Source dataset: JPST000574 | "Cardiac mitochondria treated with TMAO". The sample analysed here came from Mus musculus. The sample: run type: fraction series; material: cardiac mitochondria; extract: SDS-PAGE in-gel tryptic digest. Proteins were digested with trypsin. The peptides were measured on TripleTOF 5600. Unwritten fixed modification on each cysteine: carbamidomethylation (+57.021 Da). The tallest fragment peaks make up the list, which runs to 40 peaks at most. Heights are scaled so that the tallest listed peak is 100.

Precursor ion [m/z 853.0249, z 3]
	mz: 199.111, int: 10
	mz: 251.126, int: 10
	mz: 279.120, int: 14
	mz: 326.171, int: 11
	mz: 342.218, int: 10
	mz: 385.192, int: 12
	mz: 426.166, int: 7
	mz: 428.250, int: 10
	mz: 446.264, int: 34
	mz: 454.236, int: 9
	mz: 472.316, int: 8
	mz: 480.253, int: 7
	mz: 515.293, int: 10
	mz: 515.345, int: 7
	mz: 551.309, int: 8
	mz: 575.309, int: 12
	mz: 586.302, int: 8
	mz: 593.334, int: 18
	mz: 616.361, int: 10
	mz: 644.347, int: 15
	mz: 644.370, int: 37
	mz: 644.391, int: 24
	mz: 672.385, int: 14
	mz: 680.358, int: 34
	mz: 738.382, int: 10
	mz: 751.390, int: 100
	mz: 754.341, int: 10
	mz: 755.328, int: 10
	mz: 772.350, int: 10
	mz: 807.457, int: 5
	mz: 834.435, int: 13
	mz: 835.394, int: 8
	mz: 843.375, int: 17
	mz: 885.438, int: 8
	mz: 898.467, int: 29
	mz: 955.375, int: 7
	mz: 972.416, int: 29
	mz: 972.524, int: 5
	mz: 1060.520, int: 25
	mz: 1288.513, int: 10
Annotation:
- 446.26: y4
- 575.31: y5
- 843.38: b8
- 972.42: b9
- 1288.51: y10
Candidates: {"EGENTQIAEPEACDQM(ox)YESLAR": "90%"}
Mods: oxidation on M16
Calculated monoisotopic mass: 2556.0744 Da
Backbone bonds with an ion: 5 of 21
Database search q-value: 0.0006
From protein: Ubiquinol-cytochrome c reductase complex assembly factor 2 (Uqcc2, Q9CQY6)
Residues: 41-62
Organism: Mus musculus
Neutral mass: 2556.053 Da